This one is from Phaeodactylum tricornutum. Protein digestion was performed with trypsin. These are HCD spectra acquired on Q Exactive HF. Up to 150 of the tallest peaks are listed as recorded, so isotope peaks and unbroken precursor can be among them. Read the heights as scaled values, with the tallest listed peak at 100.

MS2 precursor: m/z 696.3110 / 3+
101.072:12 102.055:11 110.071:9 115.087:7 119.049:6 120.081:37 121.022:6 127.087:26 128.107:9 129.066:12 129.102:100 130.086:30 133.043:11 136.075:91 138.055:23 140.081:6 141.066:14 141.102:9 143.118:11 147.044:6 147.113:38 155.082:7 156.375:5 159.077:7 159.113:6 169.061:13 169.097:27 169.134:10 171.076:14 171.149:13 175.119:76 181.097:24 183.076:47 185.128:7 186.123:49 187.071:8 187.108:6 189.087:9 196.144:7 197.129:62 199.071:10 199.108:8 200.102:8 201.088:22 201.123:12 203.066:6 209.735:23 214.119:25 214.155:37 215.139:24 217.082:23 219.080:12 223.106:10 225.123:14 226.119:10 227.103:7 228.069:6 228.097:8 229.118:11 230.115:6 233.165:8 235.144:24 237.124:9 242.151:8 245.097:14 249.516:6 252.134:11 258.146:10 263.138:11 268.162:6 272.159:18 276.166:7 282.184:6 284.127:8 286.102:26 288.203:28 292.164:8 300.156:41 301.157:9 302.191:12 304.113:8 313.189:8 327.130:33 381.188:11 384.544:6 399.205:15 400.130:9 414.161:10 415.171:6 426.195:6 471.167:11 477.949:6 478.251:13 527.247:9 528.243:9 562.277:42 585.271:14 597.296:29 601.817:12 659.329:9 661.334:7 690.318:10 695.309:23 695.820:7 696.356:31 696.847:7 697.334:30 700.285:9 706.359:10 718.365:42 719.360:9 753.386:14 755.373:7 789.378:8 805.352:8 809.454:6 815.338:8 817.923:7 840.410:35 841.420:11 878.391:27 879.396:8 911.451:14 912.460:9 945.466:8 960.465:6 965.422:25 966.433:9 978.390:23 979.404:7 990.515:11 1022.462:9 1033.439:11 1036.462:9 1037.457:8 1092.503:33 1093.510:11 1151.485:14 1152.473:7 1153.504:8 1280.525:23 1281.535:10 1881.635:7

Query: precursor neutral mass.
2085.911 Da, the result of (m/z minus 1.00728) times 3.

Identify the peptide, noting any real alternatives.
QLSDTYVEDASC[Carbamidomethyl]GVYSHR [99%]

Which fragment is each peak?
{"101.072": "a1+", "102.055": "E immonium", "110.071": "H immonium", "133.043": "C(cam) immonium", "136.075": "Y immonium", "175.119": "y1+", "214.155": "a2+", "225.123": "b2-NH3+", "242.151": "b2+", "286.102": "int(SDT-H2O)", "304.113": "int(SDT)", "399.205": "y3+", "426.195": "b4-H2O+", "527.247": "b5-H2O+", "562.277": "y4+", "661.334": "y5+", "690.318": "prec-H2O+++", "718.365": "y6+", "789.378": "b7-H2O+", "878.391": "y7+", "879.396": "y7+ M+1", "965.422": "y8+", "966.433": "y8+ M+1", "1033.439": "b9-H2O+", "1036.462": "y9+", "1037.457": "y9+ M+1", "1151.485": "y10+", "1280.525": "y11+", "1281.535": "y11+ M+1"}

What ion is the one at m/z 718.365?
The ion at m/z 718.365 is y6+, corresponding to the last 6 residues (GVYSHR), charge 1+.

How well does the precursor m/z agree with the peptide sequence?
theoretical_mz=696.3093; error=+2.4 ppm.

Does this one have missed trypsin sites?
No, none.

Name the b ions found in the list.
b2.